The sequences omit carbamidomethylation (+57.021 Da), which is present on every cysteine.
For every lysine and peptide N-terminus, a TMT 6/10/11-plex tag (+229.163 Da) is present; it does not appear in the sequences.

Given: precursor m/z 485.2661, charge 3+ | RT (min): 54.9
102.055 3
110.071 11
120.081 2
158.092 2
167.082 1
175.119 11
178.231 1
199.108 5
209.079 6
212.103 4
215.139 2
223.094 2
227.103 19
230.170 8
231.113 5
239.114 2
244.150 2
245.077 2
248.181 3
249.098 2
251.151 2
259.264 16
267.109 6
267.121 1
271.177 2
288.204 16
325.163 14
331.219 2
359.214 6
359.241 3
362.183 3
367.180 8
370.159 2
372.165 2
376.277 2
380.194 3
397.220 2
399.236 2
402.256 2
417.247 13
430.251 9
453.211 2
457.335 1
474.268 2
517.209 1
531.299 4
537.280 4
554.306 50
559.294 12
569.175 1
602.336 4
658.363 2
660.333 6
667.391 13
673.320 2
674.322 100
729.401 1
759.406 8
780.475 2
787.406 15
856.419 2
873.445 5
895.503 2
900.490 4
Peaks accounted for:
  175.12 y1 +R
  288.20 y2 +L
  417.25 y3 +E
  554.31 y4 +H
  667.39 y5 +I
  780.48 y6 +I
  895.50 y7 +D
  359.21 b1 +E
  430.25 b2 +A
  559.29 b3 +E
  674.32 b4 +D
  787.41 b5 +I
  900.49 b6 +I
  158.09 y1-NH3
  271.18 y2-NH3
  399.24 y3-H2O
  537.28 y4-NH3
  331.22 a1
  402.26 a2
  531.30 a3
  759.41 a5
  239.11 internal HE-CO
  245.08 internal ED
  249.10 internal HE-H2O
  251.15 internal IH
  267.11 internal HE
  362.18 internal IHE-H2O
  380.19 internal IHE
  102.06 imm(E)
  110.07 imm(H)
  230.17 tag ion
Proposed peptides:
1. EAEDIIHELR (0.99)
Formula: C60[13C]4H105N16[15N]O21
Error: -0.7 ppm
Explained intensity: 71%
Bonds covered: 9 of 9
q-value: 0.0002
From protein: Putative endonuclease MutS2 (mutSB, P94545)
Residues: 586-595
Organism: Bacillus subtilis
Order not fixed by the main ion series: none

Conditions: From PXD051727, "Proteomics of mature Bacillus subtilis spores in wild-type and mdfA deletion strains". Source organism: Bacillus subtilis PY79. Sample details: strain: PY79; material: mature spores; extract: high pH reversed-phase peptide fraction; fraction: 1. Enzyme: trypsin. Spectra from Orbitrap Fusion.